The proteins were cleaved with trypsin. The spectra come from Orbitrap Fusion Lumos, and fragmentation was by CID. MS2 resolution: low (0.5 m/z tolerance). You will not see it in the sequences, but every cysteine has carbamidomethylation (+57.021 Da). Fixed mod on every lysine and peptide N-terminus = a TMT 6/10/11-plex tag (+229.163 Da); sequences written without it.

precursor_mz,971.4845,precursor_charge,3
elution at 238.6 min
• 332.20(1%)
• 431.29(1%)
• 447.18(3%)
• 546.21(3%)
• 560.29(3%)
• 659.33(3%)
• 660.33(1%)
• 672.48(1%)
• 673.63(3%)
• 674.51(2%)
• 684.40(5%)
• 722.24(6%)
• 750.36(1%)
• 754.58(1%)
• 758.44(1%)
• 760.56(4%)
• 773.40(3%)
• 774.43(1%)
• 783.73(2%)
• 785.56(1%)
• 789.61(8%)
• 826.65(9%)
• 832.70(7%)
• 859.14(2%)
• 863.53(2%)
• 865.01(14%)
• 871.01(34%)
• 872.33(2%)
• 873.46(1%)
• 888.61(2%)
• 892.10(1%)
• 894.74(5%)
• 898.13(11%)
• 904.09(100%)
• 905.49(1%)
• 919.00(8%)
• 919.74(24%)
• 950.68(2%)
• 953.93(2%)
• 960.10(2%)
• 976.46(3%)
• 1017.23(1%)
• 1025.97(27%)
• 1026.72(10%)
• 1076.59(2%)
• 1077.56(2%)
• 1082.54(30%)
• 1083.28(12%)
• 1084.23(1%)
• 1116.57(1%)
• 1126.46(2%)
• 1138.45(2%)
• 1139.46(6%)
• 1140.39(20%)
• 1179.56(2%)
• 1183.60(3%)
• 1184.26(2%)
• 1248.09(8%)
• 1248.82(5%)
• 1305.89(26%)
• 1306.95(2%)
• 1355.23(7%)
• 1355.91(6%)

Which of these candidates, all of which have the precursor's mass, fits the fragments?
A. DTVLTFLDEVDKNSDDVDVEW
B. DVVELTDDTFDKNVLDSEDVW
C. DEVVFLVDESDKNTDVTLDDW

The answer is B. Count the b and y ions that match: 3 for A, 14 for B and 5 for C.

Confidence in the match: 99%
Marked peaks: y7 = 863.53, b12^2 = 919.00, b14^2 = 1025.97, y9 = 1076.59, b15^2 = 1082.54, b16^2 = 1139.46, b18^2 = 1248.09